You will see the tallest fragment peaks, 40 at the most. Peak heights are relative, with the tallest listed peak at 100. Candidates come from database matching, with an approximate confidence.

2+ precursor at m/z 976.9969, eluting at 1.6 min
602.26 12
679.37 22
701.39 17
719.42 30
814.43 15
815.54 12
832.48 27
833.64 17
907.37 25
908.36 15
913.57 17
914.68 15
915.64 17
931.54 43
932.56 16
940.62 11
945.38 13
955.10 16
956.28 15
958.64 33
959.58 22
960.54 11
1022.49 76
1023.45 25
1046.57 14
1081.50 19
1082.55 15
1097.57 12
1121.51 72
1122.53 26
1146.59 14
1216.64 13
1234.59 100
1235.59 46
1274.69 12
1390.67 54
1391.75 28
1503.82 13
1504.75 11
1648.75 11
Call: SQAYLGVLVDDLC[+57.0215]TLGTK (prob. 99%)
Formula: C85H141N21O29S; Calculated mass: 1951.9925 Da; Precursor mass error: -6.8 ppm; Bond coverage: 8 of 17; Observed mass: 1951.979 Da; Order taken from the database: S1-Y4, G6-V7, D11-L12, C13-L15, G16-K18
Fragment matches:
  1234.59 y11
  1022.49 y9
  1121.51 y10
  1390.67 y13
  1235.59 y11 M+1
  931.54 b9
  719.42 b7
  1391.75 y13 M+1
  832.48 b8
  1122.53 y10 M+1
  907.37 y8
  1023.45 y9 M+1
  679.37 y6
  701.39 b7-18
  833.64 b8 M+1
  913.57 b9-18
  932.56 b9 M+1
  908.36 y8 M+1
  814.43 b8-18
  1046.57 b10
  1503.82 y14
  1216.64 y11-18
  602.26 b6-18
  1274.69 b12
  1648.75 b15
  1504.75 y14 M+1

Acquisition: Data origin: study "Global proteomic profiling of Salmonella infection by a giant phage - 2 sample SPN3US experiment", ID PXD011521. Cleaved with trypsin. These spectra were measured on LTQ Orbitrap Velos. MS2 resolution: low (0.5 m/z tolerance).